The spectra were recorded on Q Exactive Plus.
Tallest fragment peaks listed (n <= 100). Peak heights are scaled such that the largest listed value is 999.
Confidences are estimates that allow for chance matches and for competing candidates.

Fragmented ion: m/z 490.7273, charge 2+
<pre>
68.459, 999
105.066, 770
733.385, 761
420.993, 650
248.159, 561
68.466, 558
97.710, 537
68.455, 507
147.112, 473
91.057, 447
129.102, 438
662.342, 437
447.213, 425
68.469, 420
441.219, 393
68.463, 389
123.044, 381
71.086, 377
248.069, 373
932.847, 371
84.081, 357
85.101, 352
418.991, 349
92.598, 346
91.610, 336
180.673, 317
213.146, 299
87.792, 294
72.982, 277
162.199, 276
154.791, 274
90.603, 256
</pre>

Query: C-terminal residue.
Lysine, symbol K.

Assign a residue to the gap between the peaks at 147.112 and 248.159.
The separation is 101.047, consistent with threonine (T) at residue mass 101.048.

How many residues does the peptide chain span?
8 residues.

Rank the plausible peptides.
1. SC[+57.0215]AERETK, probability 99%

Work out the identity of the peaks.
y6	733.385
y2	248.159
y1	147.112
y1-H2O	129.102
y5	662.342
y7^2	447.213
b2	248.069
imm K-NH3	84.081

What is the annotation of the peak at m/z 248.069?
The peak at m/z 248.069 belongs to b2, i.e. the first 2 residues (SC), charge 1+.

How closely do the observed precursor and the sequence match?
Against the calculated m/z of 490.7269, the error is +0.8 ppm.

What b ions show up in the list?
b2.